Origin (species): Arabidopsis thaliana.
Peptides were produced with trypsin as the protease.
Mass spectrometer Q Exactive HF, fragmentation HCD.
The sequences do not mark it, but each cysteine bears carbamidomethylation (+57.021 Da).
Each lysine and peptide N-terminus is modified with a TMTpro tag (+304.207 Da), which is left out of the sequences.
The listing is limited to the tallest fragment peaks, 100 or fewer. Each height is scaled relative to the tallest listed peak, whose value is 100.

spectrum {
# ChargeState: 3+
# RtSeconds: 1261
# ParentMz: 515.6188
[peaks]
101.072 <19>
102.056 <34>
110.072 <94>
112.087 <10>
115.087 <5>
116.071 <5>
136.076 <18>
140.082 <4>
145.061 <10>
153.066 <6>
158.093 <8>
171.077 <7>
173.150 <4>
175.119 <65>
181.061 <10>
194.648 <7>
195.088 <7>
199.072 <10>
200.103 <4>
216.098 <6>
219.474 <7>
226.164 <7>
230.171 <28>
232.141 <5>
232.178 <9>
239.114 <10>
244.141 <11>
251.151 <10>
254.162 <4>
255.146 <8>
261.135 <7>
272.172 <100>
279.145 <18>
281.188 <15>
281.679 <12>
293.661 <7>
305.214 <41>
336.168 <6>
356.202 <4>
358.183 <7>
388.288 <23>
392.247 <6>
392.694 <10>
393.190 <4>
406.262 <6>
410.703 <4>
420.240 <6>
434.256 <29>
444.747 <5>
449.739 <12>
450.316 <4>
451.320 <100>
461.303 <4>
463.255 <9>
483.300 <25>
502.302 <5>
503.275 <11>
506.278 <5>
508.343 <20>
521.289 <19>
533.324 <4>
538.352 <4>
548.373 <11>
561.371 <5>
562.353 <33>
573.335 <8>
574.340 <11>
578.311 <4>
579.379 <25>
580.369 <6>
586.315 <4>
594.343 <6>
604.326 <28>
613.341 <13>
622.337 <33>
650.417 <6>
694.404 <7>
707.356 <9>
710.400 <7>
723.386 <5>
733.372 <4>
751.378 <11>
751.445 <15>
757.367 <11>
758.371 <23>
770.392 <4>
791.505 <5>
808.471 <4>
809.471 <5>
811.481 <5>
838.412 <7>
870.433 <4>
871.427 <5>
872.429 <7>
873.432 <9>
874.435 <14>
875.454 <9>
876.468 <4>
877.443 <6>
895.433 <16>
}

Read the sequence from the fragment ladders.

Precursor at m/z 515.6188 and 3+, hence neutral mass 1543.835 Da.

In the y series, reading runs from the C-terminus and begins at water plus a proton (19.018):
y1 451.320: +432.302 = K(+304.21)
y2 579.379: +128.059 = Q
y3 650.417: +71.038 = A
End of the y ladder to MH+: 894.42 = unidentified residues

Series: b; read from: N-terminus; start: a proton (1.007):
b1 434.256: +433.249 = E with the terminal +304.21
b2 521.289: +87.033 = S
b3 622.337: +101.048 = T
b4 751.378: +129.041 = E
b5 838.412: +87.034 = S
b6 895.433: +57.021 = G
The whole peptide (MH+ - H2O) lies 631.40 above the last b ion, matching unidentified residues

We match the spectrum to ESTESGAQK, calculated mass 1543.834 Da.

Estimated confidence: 99%
Fragment annotation: {"451.320": "y1", "226.164": "y1++", "579.379": "y2", "650.417": "y3", "434.256": "b1", "521.289": "b2", "622.337": "b3", "751.378": "b4", "838.412": "b5", "895.433": "b6", "561.371": "y2-H2O", "562.353": "y2-NH3", "281.679": "y2-NH3++", "503.275": "b2-H2O", "604.326": "b3-H2O", "733.372": "b4-H2O", "406.262": "a1", "594.343": "a3", "723.386": "a4", "216.098": "int. SGA", "101.072": "Imm-Q", "102.056": "Imm-E", "305.214": "whole tag"}